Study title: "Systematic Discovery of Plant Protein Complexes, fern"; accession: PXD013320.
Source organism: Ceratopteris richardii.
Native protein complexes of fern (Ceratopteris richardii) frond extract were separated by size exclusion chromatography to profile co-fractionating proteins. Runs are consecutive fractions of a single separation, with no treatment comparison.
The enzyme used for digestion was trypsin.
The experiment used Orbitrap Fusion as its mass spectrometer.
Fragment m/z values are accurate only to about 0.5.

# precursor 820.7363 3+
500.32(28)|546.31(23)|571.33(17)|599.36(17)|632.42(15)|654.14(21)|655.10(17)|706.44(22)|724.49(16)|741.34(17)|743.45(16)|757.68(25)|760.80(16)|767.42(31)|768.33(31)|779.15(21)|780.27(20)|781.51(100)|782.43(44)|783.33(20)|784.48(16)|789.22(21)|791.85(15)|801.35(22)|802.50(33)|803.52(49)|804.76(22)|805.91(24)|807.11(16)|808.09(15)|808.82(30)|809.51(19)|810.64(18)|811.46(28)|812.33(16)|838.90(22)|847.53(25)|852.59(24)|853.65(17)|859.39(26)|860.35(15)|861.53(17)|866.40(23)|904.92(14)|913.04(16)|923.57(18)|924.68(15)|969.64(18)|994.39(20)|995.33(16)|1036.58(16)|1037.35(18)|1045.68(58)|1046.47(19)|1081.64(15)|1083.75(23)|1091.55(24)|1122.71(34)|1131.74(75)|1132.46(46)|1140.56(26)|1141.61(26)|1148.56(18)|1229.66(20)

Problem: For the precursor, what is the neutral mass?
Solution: 2459.187 Da, calculated as (m/z − 1.00728) × 3.

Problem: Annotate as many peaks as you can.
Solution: y6 = 767.42, y7 +V = 866.40, y8 +Q = 994.39, y9 +P = 1091.55, y10 +G = 1148.56, y11 2+ +D = 632.42, y15 2+ = 859.39, y16 2+ +K = 923.57, y18 2+ +PF = 1045.68, y20 2+ +GD = 1131.74, b7 = 743.45, b11 2+ = 599.36, b16 2+ = 847.53, b17 2+ +D = 904.92, b18 2+ or b9 = 969.64, y8 M+1 = 995.33

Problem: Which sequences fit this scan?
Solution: VVGDPFKPEVEDGPQVDETQFK
Certainty: 99%